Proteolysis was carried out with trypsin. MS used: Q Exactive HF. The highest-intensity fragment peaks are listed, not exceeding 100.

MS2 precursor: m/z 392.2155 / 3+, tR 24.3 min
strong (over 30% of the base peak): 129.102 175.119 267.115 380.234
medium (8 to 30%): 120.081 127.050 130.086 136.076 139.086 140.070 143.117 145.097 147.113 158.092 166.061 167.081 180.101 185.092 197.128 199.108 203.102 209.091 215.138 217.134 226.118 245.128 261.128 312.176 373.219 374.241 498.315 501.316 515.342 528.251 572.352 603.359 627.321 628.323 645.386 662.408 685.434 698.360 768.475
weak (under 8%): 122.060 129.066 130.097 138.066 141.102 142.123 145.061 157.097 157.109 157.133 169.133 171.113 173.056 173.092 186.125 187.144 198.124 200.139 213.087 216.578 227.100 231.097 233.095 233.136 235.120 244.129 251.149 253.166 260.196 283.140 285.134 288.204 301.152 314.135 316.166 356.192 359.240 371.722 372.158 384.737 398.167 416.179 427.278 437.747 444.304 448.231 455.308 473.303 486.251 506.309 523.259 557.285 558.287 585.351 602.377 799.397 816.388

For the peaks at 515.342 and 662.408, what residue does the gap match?
Gap of 147.066 observed, consistent with residue mass 147.068 for phenylalanine (F).

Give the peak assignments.
175.119 y1, 380.234 y6++, 120.081 imm(F), 498.315 y4-NH3, 645.386 y5-NH3, 515.342 y4, 158.092 y1-NH3, 662.408 y5, 427.278 y3-NH3, 416.179 b4, 316.166 internal-PFA, 398.167 b4-H2O, 283.140 b3-H2O, 585.351 internal-PFALR, 371.722 y6-NH3++, 173.056 b2, 145.061 a2, 444.304 y3, 437.747 y7++, 157.109 y1-H2O, 301.152 b3

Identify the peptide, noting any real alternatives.
GDKDPFALRR, probability 99%
Probably mixed in: TEIM(ox)LAKPTR, charge 3, m/z 392.55; its peaks: 231.097 b2, 373.219 y3, 501.316 y4, 572.352 y5, 685.434 y6